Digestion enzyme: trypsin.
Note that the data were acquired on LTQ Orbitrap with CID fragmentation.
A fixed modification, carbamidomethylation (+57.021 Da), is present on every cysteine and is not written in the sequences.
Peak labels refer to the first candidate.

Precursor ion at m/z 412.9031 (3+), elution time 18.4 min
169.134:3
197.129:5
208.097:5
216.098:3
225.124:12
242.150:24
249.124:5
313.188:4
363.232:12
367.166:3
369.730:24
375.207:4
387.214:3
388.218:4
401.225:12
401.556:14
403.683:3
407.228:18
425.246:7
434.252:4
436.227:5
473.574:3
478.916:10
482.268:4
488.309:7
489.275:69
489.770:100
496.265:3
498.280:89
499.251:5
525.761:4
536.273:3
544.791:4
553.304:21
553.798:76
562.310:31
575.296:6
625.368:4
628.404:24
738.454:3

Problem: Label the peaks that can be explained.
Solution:
488.309  y4
625.368  y5 +H
313.188  y5++
738.454  y6 +L
369.730  y6++
434.252  y7++ +E
498.280  y8++ +Q
562.310  y9++ +Q
375.207  y9+++
242.150  b2 +LQ
499.251  b4 +QE
496.265  b8++
425.246  y7-H2O++
489.275  y8-H2O++
489.770  y8-NH3++
553.304  y9-H2O++
553.798  y9-NH3++
225.124  b2-NH3
407.228  prec-NH3+++

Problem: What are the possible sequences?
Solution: LQQELHEIVK, 99%